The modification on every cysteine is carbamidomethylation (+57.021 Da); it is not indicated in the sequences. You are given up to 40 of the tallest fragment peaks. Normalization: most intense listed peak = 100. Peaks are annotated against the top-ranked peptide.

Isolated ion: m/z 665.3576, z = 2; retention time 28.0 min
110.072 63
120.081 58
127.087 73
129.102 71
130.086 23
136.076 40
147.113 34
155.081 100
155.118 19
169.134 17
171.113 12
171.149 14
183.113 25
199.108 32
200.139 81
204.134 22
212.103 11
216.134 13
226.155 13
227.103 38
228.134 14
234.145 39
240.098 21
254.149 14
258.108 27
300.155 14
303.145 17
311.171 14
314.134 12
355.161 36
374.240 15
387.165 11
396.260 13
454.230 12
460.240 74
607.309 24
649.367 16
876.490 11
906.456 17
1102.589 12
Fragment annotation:
ion	m/z
imm F	120.081
a2	127.087
y1-H2O	129.102
y1-NH3	130.086
y1	147.113
b2	155.081
internal GL	171.113
internal PE-CO	199.108
y2-H2O	216.134
a3	226.155
internal PE	227.103
y2	234.145
b3	254.149
internal AID	300.155
b4	311.171
internal PES	314.134
y4	460.240
y5	607.309
y8	906.456
Putative peptide: GPVGLAIDFPESK
Assignment confidence: near certain, 99%
Alternative assignments: none
Precursor mass error: +2.3 ppm
Matched intensity: 58%
Cleavages seen: 8 of 12
Taxon: Equus caballus
Observed mass: 1328.701 Da
Order taken from the database: G1-P2, A6-D8, P10-E11

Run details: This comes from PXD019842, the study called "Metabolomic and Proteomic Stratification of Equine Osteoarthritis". The sample originates from Equus caballus. Sample conditions: material: synovial fluid; extract: ProteoMiner depleted. Proteins were digested with trypsin. Measured on Q Exactive.